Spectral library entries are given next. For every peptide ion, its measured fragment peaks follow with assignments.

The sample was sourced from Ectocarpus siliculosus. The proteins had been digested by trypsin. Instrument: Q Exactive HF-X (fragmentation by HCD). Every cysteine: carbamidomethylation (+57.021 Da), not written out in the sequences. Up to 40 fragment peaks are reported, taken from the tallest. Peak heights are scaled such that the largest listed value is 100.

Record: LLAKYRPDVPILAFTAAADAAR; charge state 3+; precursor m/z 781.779
(175.119,35)(y1) (183.149,23)(internal PI-CO) (199.180,53)(a2) (211.144,18)(internal PI) (227.175,36)(b2)
(244.166,32) (258.109,24)(internal AAD) (317.193,31)(y3) (503.258,30)(y5) (527.808,18)
(574.294,59)(y6) (577.344,46)(b10^2+) (619.884,23) (633.883,45)(b11^2+) (645.331,70)(y7)
(690.415,24) (690.928,30) (725.944,32)(b13^2+) (726.447,33)(b13^2+ iso1) (746.379,100)(y8)
(760.375,16) (839.511,25) (876.415,18)(y9-NH3) (878.436,18) (893.448,92)(y9)
(919.476,17) (923.435,37) (957.568,17) (959.521,18)(y18^2+) (964.485,80)(y10)
(1020.535,16) (1022.505,39) (1023.522,19) (1048.547,18) (1056.629,30)(b9)
(1059.076,21)(y20^2+) (1077.573,44)(y11) (1194.582,22) (1266.770,22)(b11) (1355.643,23)
P(correct): 0.99